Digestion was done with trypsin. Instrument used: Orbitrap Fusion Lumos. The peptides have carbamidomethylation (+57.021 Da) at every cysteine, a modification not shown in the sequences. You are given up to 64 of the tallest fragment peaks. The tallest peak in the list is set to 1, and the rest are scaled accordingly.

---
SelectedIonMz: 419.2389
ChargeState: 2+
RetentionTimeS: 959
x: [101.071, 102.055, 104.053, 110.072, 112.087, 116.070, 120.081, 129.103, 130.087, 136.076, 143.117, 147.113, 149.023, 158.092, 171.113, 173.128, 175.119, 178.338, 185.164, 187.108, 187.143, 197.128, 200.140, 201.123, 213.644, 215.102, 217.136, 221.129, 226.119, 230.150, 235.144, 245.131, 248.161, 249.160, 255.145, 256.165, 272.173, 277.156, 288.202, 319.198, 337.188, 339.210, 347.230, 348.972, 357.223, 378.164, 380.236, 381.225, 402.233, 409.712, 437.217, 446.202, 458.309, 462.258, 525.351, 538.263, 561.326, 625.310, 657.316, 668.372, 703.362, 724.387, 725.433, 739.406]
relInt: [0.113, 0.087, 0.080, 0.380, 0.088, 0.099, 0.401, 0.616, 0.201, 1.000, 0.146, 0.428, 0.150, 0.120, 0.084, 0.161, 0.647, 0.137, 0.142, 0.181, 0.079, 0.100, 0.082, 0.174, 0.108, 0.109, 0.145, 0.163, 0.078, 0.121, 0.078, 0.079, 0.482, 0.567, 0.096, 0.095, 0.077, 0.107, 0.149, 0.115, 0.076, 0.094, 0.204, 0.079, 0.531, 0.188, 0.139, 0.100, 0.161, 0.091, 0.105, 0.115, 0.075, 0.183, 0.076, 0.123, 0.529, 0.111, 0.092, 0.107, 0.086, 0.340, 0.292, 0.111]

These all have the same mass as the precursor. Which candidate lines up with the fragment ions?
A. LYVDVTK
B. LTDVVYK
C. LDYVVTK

A, i.e. LYVDVTK.

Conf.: high, 99%
Explained peaks:
immonium Y: 136.08
y1-H2O: 129.10
a2: 249.16
y5: 561.33
y2: 248.16
y1: 147.11
y6: 724.39
y3: 347.23
y1-NH3: 130.09
internal-YVD: 378.16
y4: 462.26
y2-H2O: 230.15
b2: 277.16